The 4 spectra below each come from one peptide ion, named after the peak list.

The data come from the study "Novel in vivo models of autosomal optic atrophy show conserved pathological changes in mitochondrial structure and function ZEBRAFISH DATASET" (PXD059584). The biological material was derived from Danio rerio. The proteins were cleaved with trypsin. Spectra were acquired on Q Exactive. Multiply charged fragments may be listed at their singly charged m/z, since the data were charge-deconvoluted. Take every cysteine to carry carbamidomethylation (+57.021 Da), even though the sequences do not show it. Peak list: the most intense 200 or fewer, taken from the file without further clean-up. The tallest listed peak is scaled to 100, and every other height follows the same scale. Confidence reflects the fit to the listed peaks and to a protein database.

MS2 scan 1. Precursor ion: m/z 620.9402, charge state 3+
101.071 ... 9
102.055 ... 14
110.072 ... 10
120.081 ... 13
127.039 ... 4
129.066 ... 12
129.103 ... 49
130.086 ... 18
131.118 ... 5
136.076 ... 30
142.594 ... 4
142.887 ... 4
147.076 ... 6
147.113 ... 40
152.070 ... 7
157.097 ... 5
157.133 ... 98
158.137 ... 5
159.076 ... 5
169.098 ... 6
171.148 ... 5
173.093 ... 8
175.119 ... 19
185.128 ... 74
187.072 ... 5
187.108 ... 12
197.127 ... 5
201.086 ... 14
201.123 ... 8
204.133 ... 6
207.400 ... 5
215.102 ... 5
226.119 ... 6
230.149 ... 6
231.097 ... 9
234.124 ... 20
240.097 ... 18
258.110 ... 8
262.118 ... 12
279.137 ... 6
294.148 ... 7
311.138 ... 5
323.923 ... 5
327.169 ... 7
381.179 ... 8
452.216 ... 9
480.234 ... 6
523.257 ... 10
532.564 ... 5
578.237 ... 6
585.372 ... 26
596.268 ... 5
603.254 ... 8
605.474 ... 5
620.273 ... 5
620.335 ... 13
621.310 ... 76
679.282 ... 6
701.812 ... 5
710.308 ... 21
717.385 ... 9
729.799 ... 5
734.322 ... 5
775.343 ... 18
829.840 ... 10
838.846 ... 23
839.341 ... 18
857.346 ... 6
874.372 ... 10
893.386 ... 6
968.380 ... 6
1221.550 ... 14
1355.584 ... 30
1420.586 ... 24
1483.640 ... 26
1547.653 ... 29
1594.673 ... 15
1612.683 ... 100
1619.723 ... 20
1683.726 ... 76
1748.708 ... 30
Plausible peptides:
1) LAEQAERYDDM[+15.9949]AASM[+15.9949]K (confident)
Labelled peaks: 147.113: y1 | 294.148: y2 | 381.179: y3 | 452.216: y4 | 523.257: y5 | 710.308: y12++ | 1547.653: y13 | 838.846: y14++ | 874.372: y15++ | 185.128: b2 | 596.268: b10++ | 129.103: y1-H2O | 130.086: y1-NH3 | 230.149: y2-CH4SO | 1355.584: y12-CH4SO | 1483.640: y13-CH4SO | 1612.683: y14-CH4SO | 829.840: y14-H2O++ | 1683.726: y15-CH4SO | 775.343: b14-H2O++ | 157.133: a2 | 101.071: imm(Q) | 102.055: imm(E) | 136.076: imm(Y) | 158.137: a2 isotope | 839.341: y14++ isotope

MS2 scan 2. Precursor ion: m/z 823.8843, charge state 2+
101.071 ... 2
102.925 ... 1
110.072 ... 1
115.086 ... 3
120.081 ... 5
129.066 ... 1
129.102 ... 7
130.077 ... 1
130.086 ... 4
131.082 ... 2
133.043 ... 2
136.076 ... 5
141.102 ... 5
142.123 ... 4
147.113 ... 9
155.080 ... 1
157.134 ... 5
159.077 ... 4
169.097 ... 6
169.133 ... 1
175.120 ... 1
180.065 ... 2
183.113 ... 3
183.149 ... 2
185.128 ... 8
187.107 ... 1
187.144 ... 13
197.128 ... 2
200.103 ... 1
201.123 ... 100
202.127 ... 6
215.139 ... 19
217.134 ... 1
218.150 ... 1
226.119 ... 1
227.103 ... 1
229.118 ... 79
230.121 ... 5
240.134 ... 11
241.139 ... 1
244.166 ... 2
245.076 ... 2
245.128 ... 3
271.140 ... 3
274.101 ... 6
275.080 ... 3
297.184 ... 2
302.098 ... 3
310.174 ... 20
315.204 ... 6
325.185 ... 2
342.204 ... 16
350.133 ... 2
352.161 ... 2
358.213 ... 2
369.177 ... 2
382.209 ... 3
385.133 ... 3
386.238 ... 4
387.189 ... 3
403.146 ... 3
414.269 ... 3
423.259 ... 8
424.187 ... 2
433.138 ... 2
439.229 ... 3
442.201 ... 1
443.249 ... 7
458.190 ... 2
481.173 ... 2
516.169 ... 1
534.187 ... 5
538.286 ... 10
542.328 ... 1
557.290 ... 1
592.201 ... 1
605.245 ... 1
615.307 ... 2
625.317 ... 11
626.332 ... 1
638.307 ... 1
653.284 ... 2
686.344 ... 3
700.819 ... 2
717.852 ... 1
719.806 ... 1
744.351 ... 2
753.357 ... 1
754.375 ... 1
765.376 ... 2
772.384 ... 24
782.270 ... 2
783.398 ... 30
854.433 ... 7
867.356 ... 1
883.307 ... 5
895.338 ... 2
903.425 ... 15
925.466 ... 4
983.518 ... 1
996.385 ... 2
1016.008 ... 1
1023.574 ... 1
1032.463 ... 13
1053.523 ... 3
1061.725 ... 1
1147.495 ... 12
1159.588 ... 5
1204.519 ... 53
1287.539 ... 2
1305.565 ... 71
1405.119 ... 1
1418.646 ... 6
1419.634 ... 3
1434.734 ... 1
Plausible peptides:
1) DIITGDEMFSDIYK (confident)
Labelled peaks: 147.113: y1 | 310.174: y2 | 423.259: y3 | 538.286: y4 | 625.317: y5 | 772.384: y6 | 903.425: y7 | 1032.463: y8 | 1147.495: y9 | 1204.519: y10 | 1305.565: y11 | 653.284: y11++ | 1418.646: y12 | 229.118: b2 | 342.204: b3 | 443.249: b4 | 129.102: y1-H2O | 130.086: y1-NH3 | 754.375: y6-H2O | 700.819: y12-H2O++ | 201.123: a2 | 131.082: int TG-CO | 159.077: int TG | 187.144: int IT-CO | 197.128: int IT-H2O | 215.139: int IT | 245.076: int DE | 274.101: int TGD | 302.098: int GDE | 350.133: int FSD | 387.189: int ITGD | 403.146: int TGDE | 433.138: int GDEM | 481.173: int MFSD | 120.081: imm(F) | 136.076: imm(Y) | 202.127: a2 isotope | 230.121: b2 isotope

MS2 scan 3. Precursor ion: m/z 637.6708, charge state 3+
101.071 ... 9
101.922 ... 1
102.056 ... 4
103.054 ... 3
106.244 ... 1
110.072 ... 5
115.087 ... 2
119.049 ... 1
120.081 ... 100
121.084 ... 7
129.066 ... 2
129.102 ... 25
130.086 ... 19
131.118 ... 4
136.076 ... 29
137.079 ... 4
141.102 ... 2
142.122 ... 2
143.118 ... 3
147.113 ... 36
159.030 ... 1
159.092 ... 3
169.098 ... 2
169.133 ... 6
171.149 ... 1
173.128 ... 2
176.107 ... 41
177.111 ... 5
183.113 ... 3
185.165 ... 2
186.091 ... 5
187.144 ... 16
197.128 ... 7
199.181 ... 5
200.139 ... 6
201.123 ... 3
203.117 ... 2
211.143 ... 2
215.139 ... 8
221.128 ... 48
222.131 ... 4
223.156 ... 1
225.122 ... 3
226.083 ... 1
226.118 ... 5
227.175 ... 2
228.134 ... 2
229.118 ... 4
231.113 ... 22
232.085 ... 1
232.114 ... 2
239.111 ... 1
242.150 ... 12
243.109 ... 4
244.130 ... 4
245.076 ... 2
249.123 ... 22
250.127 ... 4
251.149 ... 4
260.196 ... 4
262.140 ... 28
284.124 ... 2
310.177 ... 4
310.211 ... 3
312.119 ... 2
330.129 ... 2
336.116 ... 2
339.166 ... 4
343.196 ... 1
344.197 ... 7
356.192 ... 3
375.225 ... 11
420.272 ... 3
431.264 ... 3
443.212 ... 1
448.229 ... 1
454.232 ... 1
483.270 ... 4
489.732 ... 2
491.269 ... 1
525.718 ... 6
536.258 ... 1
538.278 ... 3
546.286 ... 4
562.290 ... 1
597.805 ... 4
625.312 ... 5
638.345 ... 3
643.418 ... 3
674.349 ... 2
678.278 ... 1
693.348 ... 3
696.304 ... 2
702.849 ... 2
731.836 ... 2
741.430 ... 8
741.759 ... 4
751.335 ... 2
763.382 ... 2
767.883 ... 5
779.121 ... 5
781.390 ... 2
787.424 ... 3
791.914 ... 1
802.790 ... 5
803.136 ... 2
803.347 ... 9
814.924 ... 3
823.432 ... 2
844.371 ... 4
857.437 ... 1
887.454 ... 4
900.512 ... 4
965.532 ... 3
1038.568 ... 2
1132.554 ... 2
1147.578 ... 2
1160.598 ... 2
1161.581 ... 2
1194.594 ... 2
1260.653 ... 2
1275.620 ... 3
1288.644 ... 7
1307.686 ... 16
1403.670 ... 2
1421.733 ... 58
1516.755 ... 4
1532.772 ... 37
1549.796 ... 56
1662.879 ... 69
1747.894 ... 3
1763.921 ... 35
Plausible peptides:
1) FTLQNLNDRLASYLDK (confident)
Labelled peaks: 147.113: y1 | 262.140: y2 | 375.225: y3 | 538.278: y4 | 625.312: y5 | 965.532: y8 | 483.270: y8++ | 1194.594: y10 | 597.805: y10++ | 1307.686: y11 | 1421.733: y12 | 1549.796: y13 | 1662.879: y14 | 1763.921: y15 | 249.123: b2 | 129.102: y1-H2O | 130.086: y1-NH3 | 244.130: y2-H2O | 702.849: y12-NH3++ | 1532.772: y13-NH3 | 823.432: y14-NH3++ | 231.113: b2-H2O | 344.197: b3-H2O | 221.128: a2 | 187.144: int TL-CO | 197.128: int TL-H2O | 200.139: int NL-CO | 201.123: int LD-CO | 215.139: int TL | 228.134: int NL | 229.118: int LD | 242.150: int LQ | 243.109: int QN | 343.196: int TLQ | 356.192: int LQN | 101.071: imm(Q) | 120.081: imm(F) | 136.076: imm(Y) | 121.084: imm(F) isotope | 137.079: imm(Y) isotope | 222.131: a2 isotope | 232.114: b2-H2O isotope | 250.127: b2 isotope

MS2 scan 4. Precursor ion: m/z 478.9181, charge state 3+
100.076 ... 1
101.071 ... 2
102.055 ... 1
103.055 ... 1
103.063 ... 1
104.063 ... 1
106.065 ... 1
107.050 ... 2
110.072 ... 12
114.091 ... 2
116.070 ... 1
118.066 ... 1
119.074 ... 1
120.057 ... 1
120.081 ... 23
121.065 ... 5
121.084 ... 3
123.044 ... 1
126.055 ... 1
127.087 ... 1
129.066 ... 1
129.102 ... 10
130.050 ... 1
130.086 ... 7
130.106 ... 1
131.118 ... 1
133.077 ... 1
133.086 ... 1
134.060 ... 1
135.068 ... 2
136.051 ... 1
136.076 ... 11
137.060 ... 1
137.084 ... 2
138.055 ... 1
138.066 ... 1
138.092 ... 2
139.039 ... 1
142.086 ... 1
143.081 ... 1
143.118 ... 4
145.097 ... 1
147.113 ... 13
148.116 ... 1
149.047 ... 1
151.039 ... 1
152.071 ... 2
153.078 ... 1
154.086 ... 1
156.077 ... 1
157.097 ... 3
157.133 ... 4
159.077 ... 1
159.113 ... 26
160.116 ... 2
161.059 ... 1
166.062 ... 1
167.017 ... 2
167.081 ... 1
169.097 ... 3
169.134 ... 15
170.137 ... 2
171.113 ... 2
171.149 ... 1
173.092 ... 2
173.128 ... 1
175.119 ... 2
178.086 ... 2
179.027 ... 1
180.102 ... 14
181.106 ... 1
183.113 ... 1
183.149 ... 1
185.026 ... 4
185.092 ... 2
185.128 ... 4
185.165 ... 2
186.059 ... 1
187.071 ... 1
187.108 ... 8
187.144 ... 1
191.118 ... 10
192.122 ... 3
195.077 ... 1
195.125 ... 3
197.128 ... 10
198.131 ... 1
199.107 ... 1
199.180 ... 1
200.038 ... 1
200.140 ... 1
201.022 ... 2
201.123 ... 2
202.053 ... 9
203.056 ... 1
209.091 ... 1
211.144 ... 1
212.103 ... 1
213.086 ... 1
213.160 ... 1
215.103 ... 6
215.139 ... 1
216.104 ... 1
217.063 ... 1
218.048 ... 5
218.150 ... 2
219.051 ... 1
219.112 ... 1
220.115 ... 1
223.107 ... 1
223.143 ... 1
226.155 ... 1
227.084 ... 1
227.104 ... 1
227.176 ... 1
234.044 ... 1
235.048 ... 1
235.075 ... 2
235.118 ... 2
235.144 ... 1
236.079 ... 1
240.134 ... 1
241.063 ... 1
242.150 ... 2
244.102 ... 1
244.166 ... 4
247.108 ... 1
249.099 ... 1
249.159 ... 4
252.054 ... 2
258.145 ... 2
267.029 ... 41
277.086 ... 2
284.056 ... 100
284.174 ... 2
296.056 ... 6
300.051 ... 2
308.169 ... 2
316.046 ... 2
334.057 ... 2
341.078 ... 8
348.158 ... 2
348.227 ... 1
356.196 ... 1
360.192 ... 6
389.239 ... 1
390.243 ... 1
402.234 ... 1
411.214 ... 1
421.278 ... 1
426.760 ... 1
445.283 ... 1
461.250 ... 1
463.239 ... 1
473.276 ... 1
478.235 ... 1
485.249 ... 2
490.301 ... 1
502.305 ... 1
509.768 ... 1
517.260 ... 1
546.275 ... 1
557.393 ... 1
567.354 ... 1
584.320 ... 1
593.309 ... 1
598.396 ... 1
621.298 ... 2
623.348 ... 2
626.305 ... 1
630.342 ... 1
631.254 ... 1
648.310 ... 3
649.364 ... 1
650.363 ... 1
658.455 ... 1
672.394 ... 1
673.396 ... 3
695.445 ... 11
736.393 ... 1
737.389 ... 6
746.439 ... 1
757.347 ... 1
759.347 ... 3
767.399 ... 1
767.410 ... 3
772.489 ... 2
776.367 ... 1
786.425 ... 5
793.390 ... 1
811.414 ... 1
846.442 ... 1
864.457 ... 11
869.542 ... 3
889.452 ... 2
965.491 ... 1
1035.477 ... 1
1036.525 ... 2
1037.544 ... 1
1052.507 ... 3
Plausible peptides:
1) SVPVYIQYSNHK (confident)
Labelled peaks: 147.113: y1 | 284.174: y2 | 485.249: y4 | 648.310: y5 | 776.367: y6 | 889.452: y7 | 1052.507: y8 | 187.108: b2 | 129.102: y1-H2O | 130.086: y1-NH3 | 759.347: y6-NH3 | 169.097: b2-H2O | 159.113: a2 | 101.071: imm(Q) | 110.072: imm(H) | 136.076: imm(Y) | 130.106: y1-H2O isotope | 148.116: y1 isotope | 160.116: a2 isotope